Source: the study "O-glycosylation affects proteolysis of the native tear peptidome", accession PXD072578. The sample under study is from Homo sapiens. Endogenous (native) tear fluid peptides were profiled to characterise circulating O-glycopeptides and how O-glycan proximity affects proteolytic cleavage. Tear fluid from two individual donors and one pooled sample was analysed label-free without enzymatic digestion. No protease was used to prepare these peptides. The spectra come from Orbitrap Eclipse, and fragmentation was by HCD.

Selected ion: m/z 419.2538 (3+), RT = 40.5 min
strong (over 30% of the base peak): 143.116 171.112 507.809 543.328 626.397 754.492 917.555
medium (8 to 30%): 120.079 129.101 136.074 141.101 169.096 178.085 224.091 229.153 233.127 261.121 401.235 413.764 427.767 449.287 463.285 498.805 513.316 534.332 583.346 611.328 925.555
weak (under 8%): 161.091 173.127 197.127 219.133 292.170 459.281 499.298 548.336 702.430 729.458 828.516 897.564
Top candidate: GLAPYKLRPVAA (confidence 99%)
Monoisotopic mass: 1254.7448 Da; Explained intensity: 68%; Species: Homo sapiens; Neutral mass: 1254.740 Da; Residues the ladder does not order: G1-L2, R8-P9
Matched peaks: 136.07 [immonium Y]; 141.10 [int. AP-CO]; 143.12 [a2]; 161.09 [y2]; 169.10 [int. AP]; 171.11 [b2]; 197.13 [int. PV]; 233.13 [int. PY-CO]; 261.12 [int. PY]; 459.28 [y8++]; 498.81 [b9++]; 499.30 [y9-NH3++]; 507.81 [y9++]; 513.32 [y5]; 543.33 [y10++]; 548.34 [b10++]; 626.40 [y6]; 754.49 [y7]; 917.56 [y8]